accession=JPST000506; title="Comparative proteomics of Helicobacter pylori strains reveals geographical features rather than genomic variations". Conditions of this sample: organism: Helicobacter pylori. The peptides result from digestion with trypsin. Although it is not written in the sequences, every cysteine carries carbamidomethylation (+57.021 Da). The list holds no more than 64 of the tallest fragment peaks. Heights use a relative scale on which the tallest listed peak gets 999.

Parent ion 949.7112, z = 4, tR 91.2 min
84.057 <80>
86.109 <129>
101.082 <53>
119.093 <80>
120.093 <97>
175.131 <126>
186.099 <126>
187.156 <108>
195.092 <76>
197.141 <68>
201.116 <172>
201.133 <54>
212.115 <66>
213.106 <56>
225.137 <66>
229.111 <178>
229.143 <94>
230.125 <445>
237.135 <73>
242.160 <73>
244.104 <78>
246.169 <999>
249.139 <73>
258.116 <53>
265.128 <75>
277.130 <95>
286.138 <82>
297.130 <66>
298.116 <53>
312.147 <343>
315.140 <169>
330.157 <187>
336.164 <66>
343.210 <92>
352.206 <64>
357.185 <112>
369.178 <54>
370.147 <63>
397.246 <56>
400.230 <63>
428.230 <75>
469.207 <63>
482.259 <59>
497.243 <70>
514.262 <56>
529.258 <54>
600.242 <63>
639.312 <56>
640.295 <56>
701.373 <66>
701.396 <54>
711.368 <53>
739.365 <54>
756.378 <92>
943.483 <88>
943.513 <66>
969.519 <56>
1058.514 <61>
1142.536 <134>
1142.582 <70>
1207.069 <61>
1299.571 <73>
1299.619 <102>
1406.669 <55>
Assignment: TQLQDAVPMTLGQEFETYALMVDRDIEQVLDAR
Confidence: probable
Formula: C164H263N43O56S2; Bond coverage: 9 of 32; Neutral mass: 3794.816 Da; Order not shown by the fragments: T1-L3, Q4-V7, P8-M9, T10-L11, G12-Q13, F15-R24, I26-E27, Q28-R33
Fragment matches:
84.057 <80> "?"
86.109 <129> "?"
101.082 <53> "?"
119.093 <80> "?"
120.093 <97> "?"
175.131 <126> "?"
186.099 <126> "?"
187.156 <108> "?"
195.092 <76> "?"
197.141 <68> "?"
201.116 <172> "?"
201.133 <54> "?"
212.115 <66> "?"
213.106 <56> "?"
225.137 <66> "?"
229.111 <178> "?"
229.143 <94> "?"
230.125 <445> "?"
237.135 <73> "?"
242.160 <73> "?"
244.104 <78> "?"
246.169 <999> "?"
249.139 <73> "?"
258.116 <53> "?"
265.128 <75> "?"
277.130 <95> "?"
286.138 <82> "?"
297.130 <66> "?"
298.116 <53> "?"
312.147 <343> "?"
315.140 <169> "?"
330.157 <187> "?"
336.164 <66> "?"
343.210 <92> "b3"
352.206 <64> "?"
357.185 <112> "?"
369.178 <54> "?"
370.147 <63> "?"
397.246 <56> "?"
400.230 <63> "?"
428.230 <75> "?"
469.207 <63> "?"
482.259 <59> "?"
497.243 <70> "?"
514.262 <56> "?"
529.258 <54> "?"
600.242 <63> "?"
639.312 <56> "b6-H2O"
640.295 <56> "b6-NH3"
701.373 <66> "?"
701.396 <54> "y6"
711.368 <53> "?"
739.365 <54> "b7-NH3"
756.378 <92> "b7"
943.483 <88> "?"
943.513 <66> "y8"
969.519 <56> "?"
1058.514 <61> "y9"
1142.536 <134> "?"
1142.582 <70> "y19^2"
1207.069 <61> "y20^2"
1299.571 <73> "?"
1299.619 <102> "y22^2"
1406.669 <55> "y24^2"